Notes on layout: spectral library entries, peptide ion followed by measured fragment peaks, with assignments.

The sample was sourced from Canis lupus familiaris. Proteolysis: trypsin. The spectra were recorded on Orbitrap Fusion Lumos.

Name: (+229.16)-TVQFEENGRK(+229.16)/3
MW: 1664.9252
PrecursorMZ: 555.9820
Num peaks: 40
120.081 9 F immonium
173.149 6
175.118 4
230.170 55 cleaved tag
248.180 5
331.217 13 b1
343.711 6 y4-NH3^2
352.224 13 y4^2
376.276 24 y1
402.291 4 a2
416.746 18 y5^2
430.286 17 b2
447.314 7
558.345 39 b3
572.372 12 y3-NH3
645.838 7 b9^2
686.414 10 y4-NH3
705.415 16 b4
746.395 9
754.409 5
797.448 4
798.427 4
815.457 6 y5-NH3
834.457 15 b5
963.499 11 b6
1108.593 11 y7
1110.491 27
1110.662 27
1154.562 8
1236.655 6 y8
1308.675 39
1335.722 17 y9
1351.682 4
1355.704 7
1357.694 16
1436.771 13
1508.807 28
1511.814 100
1621.908 10
1647.922 7
Confidence in the match: 0.99